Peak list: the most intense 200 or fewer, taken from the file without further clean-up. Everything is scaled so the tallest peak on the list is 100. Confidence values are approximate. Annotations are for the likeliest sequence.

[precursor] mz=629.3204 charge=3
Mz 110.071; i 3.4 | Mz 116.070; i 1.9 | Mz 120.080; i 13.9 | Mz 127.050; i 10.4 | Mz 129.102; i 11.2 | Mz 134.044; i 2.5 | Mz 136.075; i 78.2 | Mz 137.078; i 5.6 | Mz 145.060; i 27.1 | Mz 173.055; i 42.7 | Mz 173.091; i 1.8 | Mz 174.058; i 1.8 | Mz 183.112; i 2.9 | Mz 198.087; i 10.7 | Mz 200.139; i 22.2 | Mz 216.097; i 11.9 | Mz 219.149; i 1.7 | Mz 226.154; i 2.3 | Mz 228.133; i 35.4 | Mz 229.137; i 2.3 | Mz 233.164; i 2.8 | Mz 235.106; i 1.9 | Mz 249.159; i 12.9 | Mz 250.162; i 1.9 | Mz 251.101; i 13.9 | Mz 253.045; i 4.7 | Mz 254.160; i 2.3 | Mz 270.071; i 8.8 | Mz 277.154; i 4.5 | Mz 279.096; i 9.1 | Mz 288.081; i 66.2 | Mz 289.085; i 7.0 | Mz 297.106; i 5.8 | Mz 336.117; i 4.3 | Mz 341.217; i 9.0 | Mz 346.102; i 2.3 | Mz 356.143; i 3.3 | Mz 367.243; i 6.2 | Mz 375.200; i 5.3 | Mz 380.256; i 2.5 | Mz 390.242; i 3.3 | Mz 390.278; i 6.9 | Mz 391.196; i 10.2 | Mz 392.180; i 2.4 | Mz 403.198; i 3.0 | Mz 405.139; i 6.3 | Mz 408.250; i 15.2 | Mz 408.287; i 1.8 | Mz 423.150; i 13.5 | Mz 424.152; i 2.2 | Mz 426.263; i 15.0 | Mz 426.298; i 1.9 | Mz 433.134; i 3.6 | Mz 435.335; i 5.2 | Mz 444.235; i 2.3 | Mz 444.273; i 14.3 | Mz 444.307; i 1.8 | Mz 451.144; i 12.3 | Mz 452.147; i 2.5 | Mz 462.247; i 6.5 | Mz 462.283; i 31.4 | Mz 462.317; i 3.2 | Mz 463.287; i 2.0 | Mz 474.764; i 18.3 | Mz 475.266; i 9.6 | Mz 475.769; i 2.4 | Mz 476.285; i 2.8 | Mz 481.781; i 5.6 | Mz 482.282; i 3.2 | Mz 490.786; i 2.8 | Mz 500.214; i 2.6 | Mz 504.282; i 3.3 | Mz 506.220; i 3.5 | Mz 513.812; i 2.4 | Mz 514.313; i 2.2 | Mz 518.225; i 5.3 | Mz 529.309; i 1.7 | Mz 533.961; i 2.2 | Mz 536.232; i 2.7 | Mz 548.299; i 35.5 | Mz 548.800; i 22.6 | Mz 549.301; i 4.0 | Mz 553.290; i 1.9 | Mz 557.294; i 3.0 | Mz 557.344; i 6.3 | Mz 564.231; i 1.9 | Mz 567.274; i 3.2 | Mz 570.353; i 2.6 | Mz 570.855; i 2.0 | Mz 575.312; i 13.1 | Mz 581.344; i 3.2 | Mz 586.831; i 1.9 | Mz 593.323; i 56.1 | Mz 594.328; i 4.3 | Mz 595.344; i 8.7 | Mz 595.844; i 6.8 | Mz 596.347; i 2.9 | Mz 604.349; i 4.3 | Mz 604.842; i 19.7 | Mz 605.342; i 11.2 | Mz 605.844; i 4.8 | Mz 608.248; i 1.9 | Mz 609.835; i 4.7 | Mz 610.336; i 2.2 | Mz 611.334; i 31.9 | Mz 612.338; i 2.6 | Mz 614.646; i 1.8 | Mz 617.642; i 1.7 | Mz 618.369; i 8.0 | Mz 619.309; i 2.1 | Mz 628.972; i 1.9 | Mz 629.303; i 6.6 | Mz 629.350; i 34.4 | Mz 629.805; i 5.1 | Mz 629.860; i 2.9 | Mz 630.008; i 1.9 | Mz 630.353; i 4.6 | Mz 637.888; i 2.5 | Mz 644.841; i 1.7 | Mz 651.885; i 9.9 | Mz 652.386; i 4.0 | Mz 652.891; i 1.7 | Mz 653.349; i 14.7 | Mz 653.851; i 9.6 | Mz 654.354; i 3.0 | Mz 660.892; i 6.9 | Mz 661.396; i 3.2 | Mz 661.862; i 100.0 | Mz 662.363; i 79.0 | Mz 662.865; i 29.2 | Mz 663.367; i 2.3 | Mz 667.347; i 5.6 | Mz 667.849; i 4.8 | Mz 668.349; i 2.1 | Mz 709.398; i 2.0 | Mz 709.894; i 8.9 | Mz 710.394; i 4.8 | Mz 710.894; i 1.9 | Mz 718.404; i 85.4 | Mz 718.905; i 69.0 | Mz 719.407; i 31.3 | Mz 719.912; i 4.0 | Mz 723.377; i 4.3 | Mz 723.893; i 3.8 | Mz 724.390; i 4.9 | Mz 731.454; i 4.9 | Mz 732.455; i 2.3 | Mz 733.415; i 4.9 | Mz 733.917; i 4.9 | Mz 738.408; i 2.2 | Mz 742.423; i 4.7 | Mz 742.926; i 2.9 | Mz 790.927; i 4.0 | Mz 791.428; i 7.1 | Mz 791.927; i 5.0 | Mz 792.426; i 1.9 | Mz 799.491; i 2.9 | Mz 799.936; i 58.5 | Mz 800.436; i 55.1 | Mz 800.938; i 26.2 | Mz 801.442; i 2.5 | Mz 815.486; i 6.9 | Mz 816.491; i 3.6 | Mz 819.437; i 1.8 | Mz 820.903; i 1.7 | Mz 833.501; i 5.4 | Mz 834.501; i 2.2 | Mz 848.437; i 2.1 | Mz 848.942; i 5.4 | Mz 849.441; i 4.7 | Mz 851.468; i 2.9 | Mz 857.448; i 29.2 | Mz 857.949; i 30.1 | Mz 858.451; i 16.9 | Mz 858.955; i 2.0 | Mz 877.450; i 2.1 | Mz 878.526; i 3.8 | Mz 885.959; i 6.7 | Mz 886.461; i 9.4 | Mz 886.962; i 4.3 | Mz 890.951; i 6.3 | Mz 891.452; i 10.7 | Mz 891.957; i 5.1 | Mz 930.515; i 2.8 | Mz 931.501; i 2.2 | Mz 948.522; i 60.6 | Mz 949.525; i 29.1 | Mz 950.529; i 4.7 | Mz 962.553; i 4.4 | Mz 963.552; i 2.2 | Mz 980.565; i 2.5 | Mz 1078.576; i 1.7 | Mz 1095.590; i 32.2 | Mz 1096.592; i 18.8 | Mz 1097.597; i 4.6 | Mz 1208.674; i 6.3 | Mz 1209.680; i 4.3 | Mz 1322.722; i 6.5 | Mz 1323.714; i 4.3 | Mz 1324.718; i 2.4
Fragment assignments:
134.044,y1
297.106,y2
567.274,y5
723.377,y6
851.468,y7
948.522,y8
474.764,y8++
1095.590,y9
548.299,y9++
1208.674,y10
604.842,y10++
1322.722,y11
661.862,y11++
718.404,y12++
799.936,y13++
857.448,y14++
885.959,y15++
173.055,b2
288.081,b3
451.144,b4
564.231,b5
724.390,b12++
279.096,y2-H2O
930.515,y8-H2O
931.501,y8-NH3
653.349,y11-NH3++
709.398,y12-H2O++
709.894,y12-NH3++
790.927,y13-H2O++
791.428,y13-NH3++
848.437,y14-H2O++
848.942,y14-NH3++
877.450,y15-NH3++
270.071,b3-H2O
433.134,b4-H2O
145.060,a2
423.150,a4
536.232,a5
200.139,int KA
226.154,int PK
228.133,int IN
235.106,int AY
249.159,int YI-CO
277.154,int YI
336.117,int GDY
341.217,int INI
375.200,int NIF
391.196,int YIN
392.180,int DYI
504.282,int YINI
506.220,int DYIN
120.080,imm. F
136.075,imm. Y
137.078,imm. Y 13C
174.058,b2 13C
229.137,int IN 13C
250.162,int YI-CO 13C
289.085,b3 13C
424.152,a4 13C
452.147,b4 13C
475.266,y8++ 13C
475.769,y8++ 13C2
548.800,y9++ 13C
549.301,y9++ 13C2
605.342,y10++ 13C
605.844,y10++ 13C2
653.851,y11-NH3++ 13C
654.354,y11-NH3++ 13C2
662.363,y11++ 13C
662.865,y11++ 13C2
663.367,y11++ 13C3
710.394,y12-NH3++ 13C
710.894,y12-NH3++ 13C2
718.905,y12++ 13C
719.407,y12++ 13C2
719.912,y12++ 13C3
791.927,y13-NH3++ 13C
792.426,y13-NH3++ 13C2
800.436,y13++ 13C
800.938,y13++ 13C2
801.442,y13++ 13C3
849.441,y14-NH3++ 13C
857.949,y14++ 13C
858.451,y14++ 13C2
858.955,y14++ 13C3
886.461,y15++ 13C
886.962,y15++ 13C2
949.525,y8 13C
950.529,y8 13C2
1096.592,y9 13C
1097.597,y9 13C2
1209.680,y10 13C
1323.714,y11 13C
1324.718,y11 13C2
Sequence: DGDYINIFPKRKAAYD, 99%
Chemical formula: C86H128N22O26
Error: +1.2 ppm
Explained intensity: 71%
Backbone bonds with an ion: 14 of 15
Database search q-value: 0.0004
Protein's organism: Homo sapiens
Order taken from the database: none

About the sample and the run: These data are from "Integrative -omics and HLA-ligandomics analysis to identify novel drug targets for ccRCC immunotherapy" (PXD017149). The biological material was derived from Homo sapiens. Digestion protocol: none (no protease). How were the spectra acquired? On LTQ Orbitrap, using HCD.